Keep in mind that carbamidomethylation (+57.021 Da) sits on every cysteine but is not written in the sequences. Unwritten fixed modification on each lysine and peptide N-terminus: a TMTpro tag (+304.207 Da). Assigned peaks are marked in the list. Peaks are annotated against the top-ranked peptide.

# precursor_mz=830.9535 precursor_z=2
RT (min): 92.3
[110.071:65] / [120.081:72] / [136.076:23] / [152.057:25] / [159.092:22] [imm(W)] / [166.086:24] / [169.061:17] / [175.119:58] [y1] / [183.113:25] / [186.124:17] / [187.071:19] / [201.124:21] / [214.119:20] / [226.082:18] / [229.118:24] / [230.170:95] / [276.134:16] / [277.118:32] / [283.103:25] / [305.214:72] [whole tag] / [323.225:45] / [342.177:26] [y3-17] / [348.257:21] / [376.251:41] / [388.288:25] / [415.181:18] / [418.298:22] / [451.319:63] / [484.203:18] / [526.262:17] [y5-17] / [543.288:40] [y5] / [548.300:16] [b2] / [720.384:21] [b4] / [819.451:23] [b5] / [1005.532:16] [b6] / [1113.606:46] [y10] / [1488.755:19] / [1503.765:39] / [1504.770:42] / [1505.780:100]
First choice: QDATVWIPSPSR
ID confidence: confident, 99%
Precursor error: +1.2 ppm | Intensity explained: 26% | Cleavages seen: 6 of 11 | Measured neutral mass: 1659.892 Da

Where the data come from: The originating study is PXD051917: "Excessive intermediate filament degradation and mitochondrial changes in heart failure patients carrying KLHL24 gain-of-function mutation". The analysed material came from Homo sapiens. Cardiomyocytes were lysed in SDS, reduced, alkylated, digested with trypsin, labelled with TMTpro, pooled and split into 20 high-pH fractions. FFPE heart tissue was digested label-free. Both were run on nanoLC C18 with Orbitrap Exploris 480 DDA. Protease: trypsin. Fragmentation by HCD; spectra measured on Orbitrap Exploris 480.